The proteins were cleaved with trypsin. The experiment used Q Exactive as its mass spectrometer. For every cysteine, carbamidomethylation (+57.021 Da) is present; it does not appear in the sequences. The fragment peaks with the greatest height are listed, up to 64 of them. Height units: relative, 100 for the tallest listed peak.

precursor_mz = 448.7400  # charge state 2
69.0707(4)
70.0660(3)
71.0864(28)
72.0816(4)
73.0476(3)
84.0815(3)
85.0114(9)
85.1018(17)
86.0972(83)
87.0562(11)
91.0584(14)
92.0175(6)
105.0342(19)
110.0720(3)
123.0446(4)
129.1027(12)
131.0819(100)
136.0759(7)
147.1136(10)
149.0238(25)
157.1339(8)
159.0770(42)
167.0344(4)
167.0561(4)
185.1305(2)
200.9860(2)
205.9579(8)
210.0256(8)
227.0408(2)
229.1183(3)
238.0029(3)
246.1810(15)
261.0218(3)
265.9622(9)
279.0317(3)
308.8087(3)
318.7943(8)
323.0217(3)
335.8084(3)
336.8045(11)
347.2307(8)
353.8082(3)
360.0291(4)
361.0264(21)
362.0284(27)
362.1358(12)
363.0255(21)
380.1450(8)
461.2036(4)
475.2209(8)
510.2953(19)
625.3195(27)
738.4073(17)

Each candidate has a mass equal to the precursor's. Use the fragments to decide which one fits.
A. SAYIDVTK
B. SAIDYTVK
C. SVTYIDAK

Pick B, SAIDYTVK. Matched b and y fragment ions: 4 for A, 7 for B and 1 for C.

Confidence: very high
Fragment annotation: V immonium (72.08); K-17 immonium (84.08); L/I immonium (86.10); y1-18 (129.10); a2 (131.08); Y immonium (136.08); y1 (147.11); internal AI-28 (157.13); b2 (159.08); internal AI (185.13); internal ID (229.12); y2 (246.18); y3 (347.23); internal DYT-18 (362.14); internal DYT (380.15); y4 (510.30); y5 (625.32); y6 (738.41)